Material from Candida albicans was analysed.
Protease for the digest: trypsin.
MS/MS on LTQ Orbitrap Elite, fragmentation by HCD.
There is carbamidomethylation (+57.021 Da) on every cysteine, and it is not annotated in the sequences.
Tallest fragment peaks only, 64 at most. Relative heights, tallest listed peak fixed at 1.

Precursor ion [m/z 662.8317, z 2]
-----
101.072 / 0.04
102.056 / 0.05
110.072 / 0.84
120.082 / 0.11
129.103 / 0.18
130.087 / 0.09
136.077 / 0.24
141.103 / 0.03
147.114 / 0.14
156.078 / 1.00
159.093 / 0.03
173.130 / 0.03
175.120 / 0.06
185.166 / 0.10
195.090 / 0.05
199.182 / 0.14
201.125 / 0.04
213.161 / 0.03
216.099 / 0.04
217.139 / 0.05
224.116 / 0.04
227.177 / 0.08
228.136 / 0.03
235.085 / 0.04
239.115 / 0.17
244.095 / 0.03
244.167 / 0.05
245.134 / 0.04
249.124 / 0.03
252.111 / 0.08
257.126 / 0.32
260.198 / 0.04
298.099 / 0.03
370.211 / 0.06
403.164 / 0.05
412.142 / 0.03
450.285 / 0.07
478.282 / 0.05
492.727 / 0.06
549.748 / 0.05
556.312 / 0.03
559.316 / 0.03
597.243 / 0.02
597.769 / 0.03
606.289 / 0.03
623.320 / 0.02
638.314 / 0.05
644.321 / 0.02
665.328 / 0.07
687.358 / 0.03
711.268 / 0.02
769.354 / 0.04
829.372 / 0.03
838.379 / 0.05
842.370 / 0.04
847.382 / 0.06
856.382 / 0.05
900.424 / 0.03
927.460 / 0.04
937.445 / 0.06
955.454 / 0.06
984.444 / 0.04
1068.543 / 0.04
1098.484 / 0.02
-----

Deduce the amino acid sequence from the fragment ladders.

A neutral mass of 1323.649 Da follows from the precursor at m/z 662.8317 with charge 2+.

y series, read from the C-terminus, beginning at water plus a proton (19.018):
y1 156.078: +137.060 = H
y2 257.126: +101.048 = T
y3 370.211: +113.085 = L/I
y5 556.312: +186.101 = a gap (could be S + V, in either order)
y6 687.358: +131.046 = M
y7 847.382: +160.024 = C(+57.02)
y8 984.444: +137.062 = H
y9 1098.484: +114.040 = N
Step from the final y ion to the whole peptide (MH+): 226.17 = perhaps L/I + L/I

b series from the N-terminal end, starting value H+ (1.007):
b2 227.177: +226.170 = perhaps L/I + L/I
b4 478.282: +251.105 = a gap (could be H + N, in either order)
b5 638.314: +160.032 = C(+57.02)
b6 769.354: +131.040 = M
b7 856.382: +87.028 = S
b8 955.454: +99.072 = V
b9 1068.543: +113.089 = L/I
MH+ minus water minus the last b ion: 238.10 = a gap (could be H + T, in either order)

What the steps support is <gap 226.170>NHCMSVLTH; they leave the rest open. Each L may be isoleucine.

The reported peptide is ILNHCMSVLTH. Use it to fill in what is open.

IL weighs 226.168, for the gap of 226.170.
Whole peptide: calculated 1323.643 Da, measured 1323.649.

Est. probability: 99%
Interpreted peaks: y1 at 156.078 | H immonium at 110.072 | y2 at 257.126 | y2-18 at 239.115 | a2 at 199.182 | internal VL-28 at 185.166 | internal NH at 252.111 | b2 at 227.177 | a4 at 450.285 | y3 at 370.211 | y8^2+ at 492.727 | b8-18 at 937.445 | b8 at 955.454 | y7 at 847.382 | y9^2+ at 549.748 | b4 at 478.282 | b7 at 856.382 | b5 at 638.314 | b7-18 at 838.379 | b6 at 769.354 | a8 at 927.460 | b9 at 1068.543 | internal NH-28 at 224.116 | y8 at 984.444 | internal LN at 228.136 | internal VL at 213.161 | internal HC at 298.099 | internal NHC at 412.142 | y6 at 687.358 | y7-18 at 829.372 | y5 at 556.312 | y10^2+ at 606.289 | y9 at 1098.484